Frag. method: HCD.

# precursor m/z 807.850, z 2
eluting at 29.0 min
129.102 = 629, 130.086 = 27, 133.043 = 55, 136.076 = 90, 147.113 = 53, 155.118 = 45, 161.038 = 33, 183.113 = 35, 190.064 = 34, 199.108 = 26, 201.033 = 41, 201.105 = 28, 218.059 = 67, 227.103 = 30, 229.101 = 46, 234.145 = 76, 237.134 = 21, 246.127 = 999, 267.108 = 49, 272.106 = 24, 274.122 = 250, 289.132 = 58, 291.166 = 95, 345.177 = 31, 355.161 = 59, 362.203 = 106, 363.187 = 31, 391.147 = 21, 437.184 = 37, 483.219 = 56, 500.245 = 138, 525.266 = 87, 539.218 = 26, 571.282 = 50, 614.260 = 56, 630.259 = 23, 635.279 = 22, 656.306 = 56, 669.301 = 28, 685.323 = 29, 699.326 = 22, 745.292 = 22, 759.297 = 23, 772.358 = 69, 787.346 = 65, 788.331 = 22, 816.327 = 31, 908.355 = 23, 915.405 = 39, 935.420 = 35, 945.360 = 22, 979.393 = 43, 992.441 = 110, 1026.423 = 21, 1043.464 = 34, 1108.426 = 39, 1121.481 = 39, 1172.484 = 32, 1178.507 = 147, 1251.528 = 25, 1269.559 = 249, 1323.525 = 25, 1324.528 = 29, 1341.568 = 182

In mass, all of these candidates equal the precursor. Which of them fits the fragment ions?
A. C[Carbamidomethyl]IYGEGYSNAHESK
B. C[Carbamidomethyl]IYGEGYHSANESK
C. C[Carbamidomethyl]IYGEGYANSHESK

Candidate A: C[Carbamidomethyl]IYGEGYSNAHESK.

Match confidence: very high, 99%
Annotated peaks: y1-H2O (129.10), y1-NH3 (130.09), a1 (133.04), immonium Y (136.08), y1 (147.11), y2 (234.15), a2 (246.13), internal HE (267.11), b2 (274.12), y3-H2O (345.18), y3 (363.19), b3 (437.18), y4-NH3 (483.22), y4 (500.25), y5 (571.28), y6 (685.32), y7 (772.36), y8 (935.42), y9 (992.44), y10 (1121.48), y11 (1178.51), y12 (1341.57)